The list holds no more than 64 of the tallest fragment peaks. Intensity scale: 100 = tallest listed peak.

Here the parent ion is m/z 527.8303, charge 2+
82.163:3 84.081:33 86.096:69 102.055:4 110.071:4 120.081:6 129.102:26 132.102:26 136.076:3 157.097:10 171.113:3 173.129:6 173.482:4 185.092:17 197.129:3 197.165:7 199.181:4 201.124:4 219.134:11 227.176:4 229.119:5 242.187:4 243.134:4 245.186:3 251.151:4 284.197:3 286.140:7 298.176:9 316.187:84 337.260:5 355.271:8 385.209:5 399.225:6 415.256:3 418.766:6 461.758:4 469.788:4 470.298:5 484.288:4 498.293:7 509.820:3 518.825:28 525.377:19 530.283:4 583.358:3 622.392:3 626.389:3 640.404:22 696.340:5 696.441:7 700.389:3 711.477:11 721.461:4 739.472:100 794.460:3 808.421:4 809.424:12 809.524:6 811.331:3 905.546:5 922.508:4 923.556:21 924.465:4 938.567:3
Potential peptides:
- KLLGLDVPSL (prob. 99%)
Mods: none | Calculated mass: 1053.6434 Da | Precursor error: +2.5 ppm | Intensity explained: 78% | Cleavages seen: 7 of 9 | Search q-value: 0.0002 | Source protein: Transcription factor IIIB 50 kDa subunit (BRF2, Q9HAW0) | Residues: 158-167 | Organism: Homo sapiens | Order not fixed by the main ion series: K1-L2, G4-L5
Labelled peaks: {"84.081": "immonium K-NH3", "86.096": "immonium L/I", "132.102": "y1", "157.097": "int. PS-CO", "171.113": "int. LG", "185.092": "int. PS", "197.129": "int. VP", "199.181": "int. LL-CO", "201.124": "y2-H2O", "219.134": "y2", "227.176": "int. LL", "229.119": "int. LD", "242.187": "b2", "284.197": "int. LLG", "286.140": "int. GLD", "298.176": "y3-H2O", "316.187": "y3", "337.260": "b3-H2O", "355.271": "b3", "385.209": "int. GLDV", "399.225": "int. LGLD", "415.256": "y4", "418.766": "b8(2+)", "518.825": "precursor-H2O(2+)", "525.377": "b5", "530.283": "y5", "622.392": "b6-H2O", "640.404": "b6", "700.389": "y7", "711.477": "a7", "721.461": "b7-H2O", "739.472": "b7", "905.546": "b9-H2O", "923.556": "b9"}
Likely interfering peptide: RVLDVILEV (2+), giving b4 484.288, b5 583.358, b6 696.441, b7 809.524, b8 938.567

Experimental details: This one is from Homo sapiens. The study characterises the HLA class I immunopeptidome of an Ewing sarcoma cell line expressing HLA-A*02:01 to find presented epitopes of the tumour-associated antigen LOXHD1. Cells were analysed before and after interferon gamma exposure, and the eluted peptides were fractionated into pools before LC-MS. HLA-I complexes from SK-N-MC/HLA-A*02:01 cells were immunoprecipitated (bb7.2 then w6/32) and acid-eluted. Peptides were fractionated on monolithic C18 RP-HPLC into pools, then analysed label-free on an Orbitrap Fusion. The sample: run type: fraction series; strain: SK-N-MC expressing HLA-A*02:01; material: cells; health: Ewing sarcoma; treatment: interferon gamma; dose: 100 IU/mL; time: 24 h; extract: HLA class I peptides (bb7.2 immunoprecipitation); fraction: 3. Proteolytic digestion was not part of the sample preparation. Instrument and fragmentation method: Orbitrap Fusion, HCD.